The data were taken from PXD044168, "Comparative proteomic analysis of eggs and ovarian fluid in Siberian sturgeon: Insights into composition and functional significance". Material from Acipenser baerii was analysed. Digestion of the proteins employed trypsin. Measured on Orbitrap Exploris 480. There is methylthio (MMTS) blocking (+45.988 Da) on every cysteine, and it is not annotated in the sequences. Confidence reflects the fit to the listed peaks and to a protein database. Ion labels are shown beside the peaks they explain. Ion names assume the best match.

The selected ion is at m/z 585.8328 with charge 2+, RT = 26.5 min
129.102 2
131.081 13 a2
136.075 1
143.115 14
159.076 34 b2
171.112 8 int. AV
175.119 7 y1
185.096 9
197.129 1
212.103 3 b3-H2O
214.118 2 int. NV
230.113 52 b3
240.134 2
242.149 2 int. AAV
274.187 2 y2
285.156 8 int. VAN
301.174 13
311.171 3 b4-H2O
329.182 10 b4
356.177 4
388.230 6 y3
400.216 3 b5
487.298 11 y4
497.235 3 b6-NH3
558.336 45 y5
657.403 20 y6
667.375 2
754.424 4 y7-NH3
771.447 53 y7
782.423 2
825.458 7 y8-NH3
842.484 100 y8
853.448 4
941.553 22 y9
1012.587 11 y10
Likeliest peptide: SAAVANVAVNVR
Conf.: secure
Next best: none
Mods: none; Calculated mass: 1169.6517 Da; Mass error: -0.5 ppm; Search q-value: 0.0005; Observed mass: 1169.651 Da; Termini: one end was not made by the enzyme; Order not fixed by the main ion series: S1-A2